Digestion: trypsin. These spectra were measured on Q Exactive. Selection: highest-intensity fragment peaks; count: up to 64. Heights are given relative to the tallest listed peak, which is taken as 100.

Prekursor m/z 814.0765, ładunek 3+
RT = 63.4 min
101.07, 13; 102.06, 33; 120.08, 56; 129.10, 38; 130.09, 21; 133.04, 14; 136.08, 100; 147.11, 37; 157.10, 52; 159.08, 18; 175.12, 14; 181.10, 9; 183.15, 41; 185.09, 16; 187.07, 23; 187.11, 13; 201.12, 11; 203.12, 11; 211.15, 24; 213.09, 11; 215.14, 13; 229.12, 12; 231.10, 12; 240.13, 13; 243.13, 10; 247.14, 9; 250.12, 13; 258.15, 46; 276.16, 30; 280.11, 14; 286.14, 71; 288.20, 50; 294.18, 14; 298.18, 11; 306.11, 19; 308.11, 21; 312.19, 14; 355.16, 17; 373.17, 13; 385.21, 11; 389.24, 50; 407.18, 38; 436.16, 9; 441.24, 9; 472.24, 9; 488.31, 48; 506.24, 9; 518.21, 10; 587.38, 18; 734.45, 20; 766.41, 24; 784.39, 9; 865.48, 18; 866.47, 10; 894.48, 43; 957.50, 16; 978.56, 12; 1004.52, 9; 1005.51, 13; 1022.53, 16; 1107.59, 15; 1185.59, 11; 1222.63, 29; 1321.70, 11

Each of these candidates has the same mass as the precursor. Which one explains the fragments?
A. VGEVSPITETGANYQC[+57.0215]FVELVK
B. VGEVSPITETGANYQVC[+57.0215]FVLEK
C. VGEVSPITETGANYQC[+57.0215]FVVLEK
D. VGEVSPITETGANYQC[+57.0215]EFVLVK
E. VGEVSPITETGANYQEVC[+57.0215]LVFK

VGEVSPITETGANYQC[+57.0215]FVVLEK, choice C. The number of matched b and y ions is 11 for A, 11 for B, 13 for C, 9 for D and 9 for E.

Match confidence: 99%
Peak identities:
mz,ion
101.07,imm. Q
102.06,imm. E
120.08,imm. F
129.10,a2
130.09,y1-NH3
133.04,imm. C(cam)
136.08,imm. Y
147.11,y1
157.10,b2
159.08,int. TG
183.15,int. PI-CO
185.09,int. SP
187.07,int. GE
187.11,int. VS
201.12,int. EV-CO
211.15,int. PI
213.09,int. TE-H2O
215.14,int. IT
229.12,int. EV
231.10,int. TE
243.13,int. LE
247.14,int. FV
258.15,a3
276.16,y2
280.11,int. C[+57.0215]F-CO
286.14,b3
294.18,int. PIT-H2O
298.18,int. SPI
308.11,int. C[+57.0215]F
312.19,int. PIT
373.17,int. GEVS
385.21,b4
389.24,y3
407.18,int. C[+57.0215]FV
436.16,int. QC[+57.0215]F
441.24,int. PITE
472.24,b5
488.31,y4
506.24,int. C[+57.0215]FVV
587.38,y5
734.45,y6
894.48,y7
1004.52,y8-H2O
1005.51,y8-NH3
1022.53,y8
1185.59,y9